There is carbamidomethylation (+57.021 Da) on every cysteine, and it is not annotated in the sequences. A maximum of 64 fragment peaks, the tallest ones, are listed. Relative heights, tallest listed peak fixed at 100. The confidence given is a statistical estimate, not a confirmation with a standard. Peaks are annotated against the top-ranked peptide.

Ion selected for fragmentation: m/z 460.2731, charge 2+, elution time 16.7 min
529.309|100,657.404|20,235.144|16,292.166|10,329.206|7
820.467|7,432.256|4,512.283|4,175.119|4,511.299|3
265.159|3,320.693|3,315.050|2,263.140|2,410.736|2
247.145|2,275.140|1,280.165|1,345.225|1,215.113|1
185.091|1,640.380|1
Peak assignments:
  175.12 y1
  345.23 y3
  432.26 y4
  529.31 y5
  265.16 y5^2
  657.40 y6
  329.21 y6^2
  820.47 y7
  410.74 y7^2
  263.14 b2
  215.11 y2-17
  511.30 y5-18
  512.28 y5-17
  640.38 y6-17
  320.69 y6-17^2
  235.14 a2
  185.09 int(PS)
  292.17 int(YK)
Interpretation: VYKPSLGR
Estimated confidence: very strong, 99%
Molecular formula: C42H70N12O11 | Monoisotopic mass: 918.5287 Da | Precursor mass error: +3.2 ppm | Intensity explained: 97% | Cleavages seen: 6 of 7 | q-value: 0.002 | Neutral mass: 918.532 Da | Cleavage: one end was not made by the enzyme | Order taken from the database: L6-G7

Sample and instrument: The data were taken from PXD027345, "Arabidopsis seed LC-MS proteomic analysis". Sample from Arabidopsis thaliana. Conditions of this sample: strain: Columbia-0; material: germinating seeds; genotype: wild type; extract: total protein, chloroform/methanol precipitation, tryptic digest. For digestion, trypsin was used. Fragmentation was carried out by HCD, with Q Exactive HF as the instrument.